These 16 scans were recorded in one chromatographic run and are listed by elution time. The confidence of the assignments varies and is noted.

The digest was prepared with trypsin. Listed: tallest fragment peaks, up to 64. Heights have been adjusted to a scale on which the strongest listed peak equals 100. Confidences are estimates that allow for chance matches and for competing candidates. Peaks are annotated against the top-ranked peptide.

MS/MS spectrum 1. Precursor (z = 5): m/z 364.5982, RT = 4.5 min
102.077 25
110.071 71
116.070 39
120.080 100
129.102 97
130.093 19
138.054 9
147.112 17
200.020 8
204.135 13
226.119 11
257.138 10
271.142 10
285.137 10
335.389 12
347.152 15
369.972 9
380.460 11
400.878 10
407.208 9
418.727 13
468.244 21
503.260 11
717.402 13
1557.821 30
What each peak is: no assignments
Peptide candidates: none found

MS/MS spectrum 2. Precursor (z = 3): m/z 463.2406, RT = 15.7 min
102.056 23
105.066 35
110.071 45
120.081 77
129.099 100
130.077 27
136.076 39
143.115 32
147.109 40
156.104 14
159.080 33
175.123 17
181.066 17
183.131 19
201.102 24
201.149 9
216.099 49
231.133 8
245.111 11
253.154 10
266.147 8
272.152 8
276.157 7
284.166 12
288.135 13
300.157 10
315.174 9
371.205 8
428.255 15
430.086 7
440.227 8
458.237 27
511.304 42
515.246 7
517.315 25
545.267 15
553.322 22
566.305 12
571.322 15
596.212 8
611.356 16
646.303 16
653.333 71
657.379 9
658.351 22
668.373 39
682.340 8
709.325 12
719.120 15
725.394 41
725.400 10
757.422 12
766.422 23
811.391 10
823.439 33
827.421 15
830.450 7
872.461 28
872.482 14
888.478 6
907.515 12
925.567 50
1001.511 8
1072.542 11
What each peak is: no assignments
Peptide candidates: no confident match

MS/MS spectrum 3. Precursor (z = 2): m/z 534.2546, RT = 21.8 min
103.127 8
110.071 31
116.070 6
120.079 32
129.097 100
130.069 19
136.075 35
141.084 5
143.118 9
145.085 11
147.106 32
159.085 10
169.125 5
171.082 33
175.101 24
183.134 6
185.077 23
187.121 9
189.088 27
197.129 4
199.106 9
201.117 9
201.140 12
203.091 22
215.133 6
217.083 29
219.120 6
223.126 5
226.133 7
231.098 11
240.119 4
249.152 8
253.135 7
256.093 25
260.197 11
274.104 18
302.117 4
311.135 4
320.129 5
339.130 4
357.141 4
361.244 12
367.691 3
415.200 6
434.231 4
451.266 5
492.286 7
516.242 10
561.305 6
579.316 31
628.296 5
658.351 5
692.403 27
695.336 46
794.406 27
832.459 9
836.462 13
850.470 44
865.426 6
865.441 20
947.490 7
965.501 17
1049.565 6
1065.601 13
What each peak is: 451.266 y3 | 695.336 y5 | 794.406 y6 | 865.441 y7 | 274.104 b3 | 256.093 b3-H2O | 136.075 imm Y
Peptide candidates:
#1 DSAVDELYR (75%)
#2 none of these (25%)

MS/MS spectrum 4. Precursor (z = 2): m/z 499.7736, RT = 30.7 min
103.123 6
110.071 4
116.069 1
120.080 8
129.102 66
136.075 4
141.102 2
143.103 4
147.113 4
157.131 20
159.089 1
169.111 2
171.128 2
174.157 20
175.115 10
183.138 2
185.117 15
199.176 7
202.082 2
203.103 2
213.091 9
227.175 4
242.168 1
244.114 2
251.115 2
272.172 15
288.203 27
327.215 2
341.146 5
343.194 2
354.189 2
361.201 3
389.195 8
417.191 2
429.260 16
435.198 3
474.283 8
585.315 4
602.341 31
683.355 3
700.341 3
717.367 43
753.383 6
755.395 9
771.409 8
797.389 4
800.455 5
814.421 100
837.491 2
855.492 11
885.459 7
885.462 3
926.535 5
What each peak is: 288.203 y2 | 474.283 y3 | 602.341 y4 | 717.367 y5 | 814.421 y6 | 885.459 y7 | 585.315 y4-NH3 | 700.341 y5-NH3 | 797.389 y6-NH3 | 157.131 a2 | 341.146 int. PDQ
Peptide candidates:
#1 IAPDQWIR (99%)
Elemental formula: C46H71N13O12
Bond coverage: 6 of 7

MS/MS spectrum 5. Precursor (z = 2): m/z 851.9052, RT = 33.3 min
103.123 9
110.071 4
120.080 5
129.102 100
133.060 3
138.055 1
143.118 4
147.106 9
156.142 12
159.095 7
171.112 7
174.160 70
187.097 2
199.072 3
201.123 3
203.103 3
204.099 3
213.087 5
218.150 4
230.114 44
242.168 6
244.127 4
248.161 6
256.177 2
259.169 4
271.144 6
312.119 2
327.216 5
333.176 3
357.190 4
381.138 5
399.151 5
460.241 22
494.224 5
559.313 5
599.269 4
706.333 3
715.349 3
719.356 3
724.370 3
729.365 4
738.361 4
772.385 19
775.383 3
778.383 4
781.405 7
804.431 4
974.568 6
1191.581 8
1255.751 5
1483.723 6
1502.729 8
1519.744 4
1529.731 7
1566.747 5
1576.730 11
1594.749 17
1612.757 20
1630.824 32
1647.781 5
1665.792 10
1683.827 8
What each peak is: no assignments
Peptide candidates: not identified

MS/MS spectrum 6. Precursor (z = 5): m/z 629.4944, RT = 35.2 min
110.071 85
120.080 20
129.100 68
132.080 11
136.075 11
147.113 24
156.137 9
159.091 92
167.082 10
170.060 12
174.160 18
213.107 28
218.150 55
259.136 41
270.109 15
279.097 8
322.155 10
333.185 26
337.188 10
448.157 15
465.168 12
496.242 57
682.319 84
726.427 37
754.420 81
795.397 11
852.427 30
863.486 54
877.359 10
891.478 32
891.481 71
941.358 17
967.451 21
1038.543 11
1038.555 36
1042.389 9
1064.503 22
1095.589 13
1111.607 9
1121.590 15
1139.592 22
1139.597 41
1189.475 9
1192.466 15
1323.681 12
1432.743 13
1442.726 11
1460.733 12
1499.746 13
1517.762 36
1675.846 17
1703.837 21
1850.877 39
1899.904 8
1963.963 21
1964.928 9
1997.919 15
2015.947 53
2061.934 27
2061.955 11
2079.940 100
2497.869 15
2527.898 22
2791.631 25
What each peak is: no assignments
Peptide candidates: no peptide assigned

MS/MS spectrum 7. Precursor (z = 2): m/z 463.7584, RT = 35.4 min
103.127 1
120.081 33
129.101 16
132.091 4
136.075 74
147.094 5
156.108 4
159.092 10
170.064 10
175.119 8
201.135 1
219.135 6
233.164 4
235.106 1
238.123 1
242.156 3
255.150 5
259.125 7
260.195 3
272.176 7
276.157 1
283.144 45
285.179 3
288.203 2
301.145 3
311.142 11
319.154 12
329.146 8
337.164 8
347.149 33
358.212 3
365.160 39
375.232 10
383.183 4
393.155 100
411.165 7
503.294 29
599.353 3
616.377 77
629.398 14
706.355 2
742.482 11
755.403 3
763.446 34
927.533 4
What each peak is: 175.119 y1 | 288.203 y2 | 375.232 y3 | 503.294 y4 | 616.377 y5 | 763.446 y6 | 311.142 b2 | 358.212 y3-NH3 | 599.353 y5-NH3 | 283.144 a2 | 120.081 imm F | 136.075 imm Y
Peptide candidates:
#1 YFLQSLR (95%)
Elemental formula: C44H67N11O11
Bond coverage: 6 of 6

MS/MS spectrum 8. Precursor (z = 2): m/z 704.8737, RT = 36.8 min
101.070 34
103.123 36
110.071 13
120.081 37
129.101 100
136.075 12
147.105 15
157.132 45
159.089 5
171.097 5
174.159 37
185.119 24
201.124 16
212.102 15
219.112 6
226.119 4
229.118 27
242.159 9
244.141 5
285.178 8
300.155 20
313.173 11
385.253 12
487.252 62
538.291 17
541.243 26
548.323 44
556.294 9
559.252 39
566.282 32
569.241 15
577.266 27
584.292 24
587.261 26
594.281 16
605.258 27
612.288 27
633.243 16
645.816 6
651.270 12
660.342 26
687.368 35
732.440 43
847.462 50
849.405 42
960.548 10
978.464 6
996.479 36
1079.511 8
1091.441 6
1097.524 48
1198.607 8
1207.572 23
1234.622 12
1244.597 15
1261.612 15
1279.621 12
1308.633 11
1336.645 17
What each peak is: no assignments
Peptide candidates: unidentified

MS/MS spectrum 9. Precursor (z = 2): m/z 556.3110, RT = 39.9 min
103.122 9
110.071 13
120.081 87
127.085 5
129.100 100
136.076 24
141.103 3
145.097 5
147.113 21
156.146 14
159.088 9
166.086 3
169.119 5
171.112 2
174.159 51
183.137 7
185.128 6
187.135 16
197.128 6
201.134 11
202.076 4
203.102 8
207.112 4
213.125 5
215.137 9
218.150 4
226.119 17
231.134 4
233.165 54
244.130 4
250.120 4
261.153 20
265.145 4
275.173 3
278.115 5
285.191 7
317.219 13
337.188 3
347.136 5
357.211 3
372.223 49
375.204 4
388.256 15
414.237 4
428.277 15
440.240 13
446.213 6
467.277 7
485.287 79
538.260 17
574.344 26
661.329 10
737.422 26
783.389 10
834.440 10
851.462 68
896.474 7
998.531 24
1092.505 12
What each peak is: 147.113 y1 | 317.219 y3 | 388.256 y4 | 737.422 y7 | 851.462 y8 | 998.531 y9 | 375.204 b3 | 538.260 b4 | 834.440 y8-NH3 | 233.165 a2 | 120.081 imm F | 136.076 imm Y
Peptide candidates:
#1 LFNYSVAGLK (95%)
Elemental formula: C53H82N12O14
Bond coverage: 7 of 9

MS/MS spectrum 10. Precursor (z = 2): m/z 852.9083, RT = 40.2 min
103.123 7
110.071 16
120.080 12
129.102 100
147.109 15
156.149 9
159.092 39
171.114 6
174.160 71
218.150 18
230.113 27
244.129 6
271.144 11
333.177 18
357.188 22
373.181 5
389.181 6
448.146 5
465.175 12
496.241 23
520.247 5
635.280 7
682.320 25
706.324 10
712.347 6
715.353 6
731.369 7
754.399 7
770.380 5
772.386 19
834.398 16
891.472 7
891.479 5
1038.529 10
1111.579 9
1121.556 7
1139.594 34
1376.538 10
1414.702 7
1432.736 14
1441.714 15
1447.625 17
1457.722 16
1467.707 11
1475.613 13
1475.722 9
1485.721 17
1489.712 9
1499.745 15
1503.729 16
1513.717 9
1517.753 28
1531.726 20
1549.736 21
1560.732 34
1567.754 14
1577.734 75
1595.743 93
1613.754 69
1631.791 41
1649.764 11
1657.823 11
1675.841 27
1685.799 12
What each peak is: no assignments
Peptide candidates: not identified

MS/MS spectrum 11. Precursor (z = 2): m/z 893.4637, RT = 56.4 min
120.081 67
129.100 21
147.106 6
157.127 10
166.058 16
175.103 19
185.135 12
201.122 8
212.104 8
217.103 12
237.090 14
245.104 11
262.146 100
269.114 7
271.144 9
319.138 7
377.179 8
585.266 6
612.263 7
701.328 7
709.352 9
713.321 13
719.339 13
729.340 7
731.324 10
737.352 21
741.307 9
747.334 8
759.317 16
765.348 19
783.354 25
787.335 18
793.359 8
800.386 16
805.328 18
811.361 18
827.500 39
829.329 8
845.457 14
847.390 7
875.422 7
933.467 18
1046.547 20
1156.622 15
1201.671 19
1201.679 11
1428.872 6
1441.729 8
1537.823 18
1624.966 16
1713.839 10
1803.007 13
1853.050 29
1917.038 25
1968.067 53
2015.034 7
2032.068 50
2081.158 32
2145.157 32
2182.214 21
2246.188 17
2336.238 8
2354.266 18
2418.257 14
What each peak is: no assignments
Peptide candidates: no reliable match

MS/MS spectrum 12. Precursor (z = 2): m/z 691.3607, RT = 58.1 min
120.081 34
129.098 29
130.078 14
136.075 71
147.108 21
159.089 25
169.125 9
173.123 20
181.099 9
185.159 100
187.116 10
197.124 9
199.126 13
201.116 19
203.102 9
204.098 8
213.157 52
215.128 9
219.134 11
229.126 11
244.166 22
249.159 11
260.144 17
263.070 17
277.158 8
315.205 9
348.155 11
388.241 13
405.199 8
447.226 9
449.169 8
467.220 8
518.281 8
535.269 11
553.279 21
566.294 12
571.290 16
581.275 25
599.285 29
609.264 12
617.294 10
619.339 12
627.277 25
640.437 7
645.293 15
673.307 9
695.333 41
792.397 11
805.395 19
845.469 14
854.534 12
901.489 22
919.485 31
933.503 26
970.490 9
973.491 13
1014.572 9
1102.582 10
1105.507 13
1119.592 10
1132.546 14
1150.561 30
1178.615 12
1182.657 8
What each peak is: no assignments
Peptide candidates: unidentified
Several fragments fit a peptide of similar m/z: DLTHVEPPTDIDVILVAPK (3+), giving 244.166 y2 | 315.205 y3 | 566.294 b5 | 640.437 y6 | 695.333 b6 | 854.534 y8

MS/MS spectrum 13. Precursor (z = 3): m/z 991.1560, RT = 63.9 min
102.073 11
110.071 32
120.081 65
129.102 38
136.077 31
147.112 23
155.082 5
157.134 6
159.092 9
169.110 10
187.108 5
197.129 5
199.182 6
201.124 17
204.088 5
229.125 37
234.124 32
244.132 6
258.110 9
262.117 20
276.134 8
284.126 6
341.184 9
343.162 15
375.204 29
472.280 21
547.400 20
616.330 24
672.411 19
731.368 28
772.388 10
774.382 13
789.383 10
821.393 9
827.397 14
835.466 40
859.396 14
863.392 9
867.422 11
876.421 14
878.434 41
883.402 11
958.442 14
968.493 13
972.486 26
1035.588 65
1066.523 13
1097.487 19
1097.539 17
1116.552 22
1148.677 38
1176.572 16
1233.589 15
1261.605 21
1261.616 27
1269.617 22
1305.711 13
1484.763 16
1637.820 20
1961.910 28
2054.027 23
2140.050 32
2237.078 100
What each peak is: no assignments
Peptide candidates: no peptide assigned

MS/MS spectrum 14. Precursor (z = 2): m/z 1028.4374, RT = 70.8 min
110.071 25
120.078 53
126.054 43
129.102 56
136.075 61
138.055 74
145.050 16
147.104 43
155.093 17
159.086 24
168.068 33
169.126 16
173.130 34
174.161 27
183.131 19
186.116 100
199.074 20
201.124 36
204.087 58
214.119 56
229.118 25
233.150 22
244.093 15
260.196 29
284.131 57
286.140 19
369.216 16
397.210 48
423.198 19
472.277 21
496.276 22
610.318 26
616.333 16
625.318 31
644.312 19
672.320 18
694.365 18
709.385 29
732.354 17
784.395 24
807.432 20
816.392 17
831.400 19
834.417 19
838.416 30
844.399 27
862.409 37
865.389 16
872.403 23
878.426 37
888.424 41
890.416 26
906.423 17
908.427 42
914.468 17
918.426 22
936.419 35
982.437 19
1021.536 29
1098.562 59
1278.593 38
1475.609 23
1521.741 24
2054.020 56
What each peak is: no assignments
Peptide candidates: no confident match

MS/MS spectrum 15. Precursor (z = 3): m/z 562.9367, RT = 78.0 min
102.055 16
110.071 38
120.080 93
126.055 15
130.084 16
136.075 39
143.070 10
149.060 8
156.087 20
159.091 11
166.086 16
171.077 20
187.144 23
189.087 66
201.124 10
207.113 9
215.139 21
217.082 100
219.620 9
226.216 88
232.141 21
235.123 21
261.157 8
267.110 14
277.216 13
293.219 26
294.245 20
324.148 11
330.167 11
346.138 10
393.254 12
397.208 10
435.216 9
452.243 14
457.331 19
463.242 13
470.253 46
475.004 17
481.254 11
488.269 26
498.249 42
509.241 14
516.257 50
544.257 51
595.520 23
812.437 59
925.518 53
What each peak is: no assignments
Peptide candidates: unidentified

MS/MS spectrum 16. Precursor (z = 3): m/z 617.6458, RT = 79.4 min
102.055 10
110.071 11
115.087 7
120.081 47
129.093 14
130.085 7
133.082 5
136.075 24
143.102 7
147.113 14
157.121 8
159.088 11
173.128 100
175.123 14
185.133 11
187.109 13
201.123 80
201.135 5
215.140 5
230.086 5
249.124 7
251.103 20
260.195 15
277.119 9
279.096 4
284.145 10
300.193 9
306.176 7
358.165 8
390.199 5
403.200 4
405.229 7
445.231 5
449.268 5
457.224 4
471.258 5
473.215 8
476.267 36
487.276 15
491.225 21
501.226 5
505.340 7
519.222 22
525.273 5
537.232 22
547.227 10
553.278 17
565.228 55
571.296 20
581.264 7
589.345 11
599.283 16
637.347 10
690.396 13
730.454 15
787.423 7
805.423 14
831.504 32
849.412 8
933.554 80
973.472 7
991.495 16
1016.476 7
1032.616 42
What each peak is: 405.229 y3 | 476.267 y4 | 589.345 y5 | 690.396 y6 | 805.423 y7 | 991.495 y9 | 277.119 b2 | 390.199 b3 | 787.423 y7-H2O | 973.472 y9-H2O | 471.258 b4-H2O | 102.055 a1 | 249.124 a2 | 120.081 imm F
Peptide candidates:
#1 EFLVEELGEDTIAVMR (99%)
Elemental formula: C81H131N19O28S
Bond coverage: 8 of 15